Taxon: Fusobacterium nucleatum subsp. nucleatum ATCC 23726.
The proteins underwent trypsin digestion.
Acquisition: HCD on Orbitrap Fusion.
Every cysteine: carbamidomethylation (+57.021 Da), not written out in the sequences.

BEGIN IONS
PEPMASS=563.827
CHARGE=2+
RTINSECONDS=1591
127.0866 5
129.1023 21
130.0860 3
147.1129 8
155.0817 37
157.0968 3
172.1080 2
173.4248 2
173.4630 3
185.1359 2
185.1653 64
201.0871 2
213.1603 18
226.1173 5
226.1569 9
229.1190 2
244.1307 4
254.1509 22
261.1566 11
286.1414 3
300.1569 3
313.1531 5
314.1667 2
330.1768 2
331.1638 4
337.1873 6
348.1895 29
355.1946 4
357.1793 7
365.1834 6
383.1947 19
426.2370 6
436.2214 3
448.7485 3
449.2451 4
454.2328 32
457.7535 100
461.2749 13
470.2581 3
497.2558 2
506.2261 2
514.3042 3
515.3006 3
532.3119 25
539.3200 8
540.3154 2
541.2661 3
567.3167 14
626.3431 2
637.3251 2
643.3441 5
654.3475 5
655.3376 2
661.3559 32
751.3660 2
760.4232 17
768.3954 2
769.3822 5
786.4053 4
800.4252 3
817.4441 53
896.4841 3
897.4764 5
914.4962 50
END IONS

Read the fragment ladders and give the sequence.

In neutral form, the 2+ precursor at m/z 563.827 has a mass of 1125.639 Da.

y fragments, read from the C-terminus, starting with one water and one proton (19.018):
y1 147.1129: +128.0951 = K
y2 261.1566: +114.0437 = N
y3 348.1895: +87.0329 = S
y4 461.2749: +113.0854 = L/I
y5 532.3119: +71.0370 = A
y6 661.3559: +129.0440 = E
y7 760.4232: +99.0673 = V
y8 817.4441: +57.0209 = G
y9 914.4962: +97.0521 = P
Subtract the last y ion from the whole peptide (MH+): 212.15 = possibly L/I + V

That gives [212.15 Da]PGVEALSNK; these steps do not settle the rest. Each L may be isoleucine.

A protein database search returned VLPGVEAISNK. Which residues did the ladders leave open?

The gap of 212.15 is VL, calculated 212.152.
The peptide's calculated mass is 1125.639 Da.

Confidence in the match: confident, 99%
Fragment matches: {"457.7535": "y9²⁺", "185.1653": "a2", "817.4441": "y8", "914.4962": "y9", "155.0817": "int. PG", "661.3559": "y6", "454.2328": "int. PGVEA", "348.1895": "y3", "532.3119": "y5", "254.1509": "int. PGV", "129.1023": "y1-H2O", "383.1947": "int. PGVE", "213.1603": "b2", "760.4232": "y7", "567.3167": "int. PGVEAI", "461.2749": "y4", "261.1566": "y2", "147.1129": "y1", "357.1793": "int. GVEA", "897.4764": "y9-NH3", "643.3441": "y6-H2O", "127.0866": "int. PG-CO", "449.2451": "y9-NH3²⁺", "331.1638": "y3-NH3", "244.1307": "y2-NH3", "130.0860": "y1-NH3", "448.7485": "y9-H2O²⁺", "514.3042": "y5-H2O", "300.1569": "int. VEA", "286.1414": "int. GVE", "896.4841": "y9-H2O", "157.0968": "int. GV", "800.4252": "y8-NH3", "229.1190": "int. VE", "330.1768": "y3-H2O", "201.0871": "int. EA"}